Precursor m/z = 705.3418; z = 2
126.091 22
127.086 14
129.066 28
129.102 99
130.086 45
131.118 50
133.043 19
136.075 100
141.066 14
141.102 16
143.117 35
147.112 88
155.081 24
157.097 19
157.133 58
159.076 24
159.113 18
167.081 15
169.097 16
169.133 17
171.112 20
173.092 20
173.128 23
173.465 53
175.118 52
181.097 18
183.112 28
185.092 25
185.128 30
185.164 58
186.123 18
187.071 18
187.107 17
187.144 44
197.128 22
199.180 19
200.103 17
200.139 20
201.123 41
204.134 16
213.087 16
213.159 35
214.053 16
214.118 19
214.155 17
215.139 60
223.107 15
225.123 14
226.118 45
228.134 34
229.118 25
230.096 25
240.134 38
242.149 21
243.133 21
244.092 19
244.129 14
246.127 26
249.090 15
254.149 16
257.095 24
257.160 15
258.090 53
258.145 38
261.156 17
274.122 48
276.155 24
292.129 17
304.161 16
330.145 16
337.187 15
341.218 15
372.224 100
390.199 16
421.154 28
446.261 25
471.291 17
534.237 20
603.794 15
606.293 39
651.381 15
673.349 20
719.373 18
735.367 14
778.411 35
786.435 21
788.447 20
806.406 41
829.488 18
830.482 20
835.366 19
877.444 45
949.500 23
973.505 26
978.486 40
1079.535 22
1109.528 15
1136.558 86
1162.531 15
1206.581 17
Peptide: LC(+57.02)GTTASLC(+57.02)GIEK, probability 99%
Modified residues: carbamidomethylation on C2 and carbamidomethylation on C9
Theoretical neutral mass: 1408.6690 Da
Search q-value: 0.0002
Measured neutral mass: 1408.669 Da
Stretches of unproven order: L1-C2, G10-I11
Assignments:
- 129.10: y1-H2O+
- 147.11: y1+
- 1136.56: y11+
- 274.12: b2+
- 130.09: y1-NH3+
- 877.44: y8+
- 806.41: y7+
- 978.49: y9+
- 606.29: y5+
- 258.15: y2-H2O+
- 246.13: a2+
- 446.26: y4+
- 276.16: y2+
- 1079.54: y10+
- 133.04: Imm-C(cam)
- 719.37: y6+

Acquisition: Protein digestion was performed with trypsin. Which instrument and fragmentation? Orbitrap Fusion and HCD.